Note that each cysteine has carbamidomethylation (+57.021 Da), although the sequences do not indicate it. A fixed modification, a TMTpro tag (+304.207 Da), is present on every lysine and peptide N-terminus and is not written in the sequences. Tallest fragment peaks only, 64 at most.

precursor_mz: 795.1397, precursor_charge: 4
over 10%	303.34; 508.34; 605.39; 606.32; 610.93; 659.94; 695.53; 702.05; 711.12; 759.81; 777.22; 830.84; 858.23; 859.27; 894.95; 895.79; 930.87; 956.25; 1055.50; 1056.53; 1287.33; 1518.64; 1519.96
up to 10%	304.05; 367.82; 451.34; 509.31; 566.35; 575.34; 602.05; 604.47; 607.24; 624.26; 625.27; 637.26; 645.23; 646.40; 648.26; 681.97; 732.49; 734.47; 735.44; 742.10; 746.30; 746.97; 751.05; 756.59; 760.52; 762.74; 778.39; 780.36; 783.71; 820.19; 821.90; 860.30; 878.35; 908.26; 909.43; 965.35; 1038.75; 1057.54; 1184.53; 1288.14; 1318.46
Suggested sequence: DDLETSS[Phospho]DAAEPVTINSNSLEPGK [low]; alternatively DDLETS[Phospho]SDAAEPVTINSNSLEPGK [very low]
Too few site-determining ions to place the modification firmly.
Protein match: Lipopolysaccharide-responsive and beige-like anchor protein (Lrba, Q9ESE1)
Residues: 1044-1067
Organism: Mus musculus
Identified fragments (best match):
* 303.34 = y3++
* 367.82 = y4++
* 451.34 = y1
* 508.34 = y2
* 509.31 = y2 13C
* 605.39 = y3
* 606.32 = y3 13C
* 610.93 = b9-H3PO4++
* 646.40 = b10-H3PO4++
* 648.26 = b3
* 659.94 = b9++
* 681.97 = y10++
* 695.53 = b10++
* 711.12 = b11-H3PO4++
* 732.49 = y11++
* 734.47 = y4
* 735.44 = y4 13C
* 759.81 = b12-H3PO4++ or b11++
* 777.22 = b4
* 778.39 = b4 13C
* 830.84 = y13++
* 858.23 = b13++
* 878.35 = b5
* 894.95 = y14++
* 930.87 = y15++
* 956.25 = b15-H2O++
* 1287.33 = b21++
* 1318.46 = b9
* 1518.64 = b11

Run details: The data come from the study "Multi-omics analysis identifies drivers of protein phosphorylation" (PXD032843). The biological material was derived from Mus musculus. The peptides come from proteins digested with Lys-C. The fragmentation method was CID. Fragments were measured at unit resolution, so match them within 0.5 m/z.